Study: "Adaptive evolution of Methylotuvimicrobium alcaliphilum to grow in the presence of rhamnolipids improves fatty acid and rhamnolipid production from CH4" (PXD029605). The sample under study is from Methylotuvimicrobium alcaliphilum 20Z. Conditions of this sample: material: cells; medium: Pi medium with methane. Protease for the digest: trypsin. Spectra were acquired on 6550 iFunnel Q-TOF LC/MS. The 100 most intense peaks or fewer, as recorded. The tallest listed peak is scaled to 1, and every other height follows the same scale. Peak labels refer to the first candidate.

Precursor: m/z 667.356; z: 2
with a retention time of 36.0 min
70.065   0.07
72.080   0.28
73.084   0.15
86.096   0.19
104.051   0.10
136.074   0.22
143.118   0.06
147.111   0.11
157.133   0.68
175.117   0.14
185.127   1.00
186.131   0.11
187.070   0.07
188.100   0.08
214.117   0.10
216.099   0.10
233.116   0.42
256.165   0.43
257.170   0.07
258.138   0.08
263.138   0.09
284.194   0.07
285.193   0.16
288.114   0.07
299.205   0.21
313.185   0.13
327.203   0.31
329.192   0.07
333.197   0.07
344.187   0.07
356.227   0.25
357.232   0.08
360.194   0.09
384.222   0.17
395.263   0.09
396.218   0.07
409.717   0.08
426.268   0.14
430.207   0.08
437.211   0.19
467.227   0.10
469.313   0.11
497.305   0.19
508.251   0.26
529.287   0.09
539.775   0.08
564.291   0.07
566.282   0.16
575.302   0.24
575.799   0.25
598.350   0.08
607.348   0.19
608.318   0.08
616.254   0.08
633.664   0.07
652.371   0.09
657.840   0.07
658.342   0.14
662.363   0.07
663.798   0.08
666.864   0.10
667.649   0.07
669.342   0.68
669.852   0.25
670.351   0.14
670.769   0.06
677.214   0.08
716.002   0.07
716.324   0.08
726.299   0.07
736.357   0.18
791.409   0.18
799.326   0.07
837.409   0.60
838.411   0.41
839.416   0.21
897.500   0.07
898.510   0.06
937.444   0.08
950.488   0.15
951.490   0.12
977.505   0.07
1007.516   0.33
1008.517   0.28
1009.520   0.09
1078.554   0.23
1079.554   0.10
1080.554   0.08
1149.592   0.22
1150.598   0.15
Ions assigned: Imm-V 72.080, Imm-L/I 86.096, a2 157.133, y1 175.117, b2 185.127, b2 isotope 186.131, b3 256.165, b3 isotope 257.170, a4 299.205, IAAG internal 313.185, b4 327.203, a5 356.227, a5 isotope 357.232, b5 384.222, y3 437.211, y8-NH3++ 467.227, a6 469.313, b6 497.305, y4 508.251, y10++ 539.775, y11-H2O++ 566.282, y11++ 575.302, y11++ isotope 575.799, b7 598.350, precursor-H2O++ 658.342, y6 736.357, y7 837.409, y7 isotope 838.411, y7 2nd isotope 839.416, b10 897.500, b10 isotope 898.510, y8 950.488, y8 isotope 951.490, y9 1007.516, y9 isotope 1008.517, y9 2nd isotope 1009.520, y10 1078.554, y10 isotope 1079.554, y10 2nd isotope 1080.554, y11 1149.592, y11 isotope 1150.598
Possible sequences:
#1 AIAAGITEVAFDR 0.99
Modifications: none; Bond coverage: 9 of 12; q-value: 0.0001; Protein match: Large ribosomal subunit protein uL18 (rplR, G4STK2); Species: Methylotuvimicrobium alcaliphilum; Precursor neutral mass: 1332.697 Da; Order taken from the database: A1-I2, E8-V9, F11-D12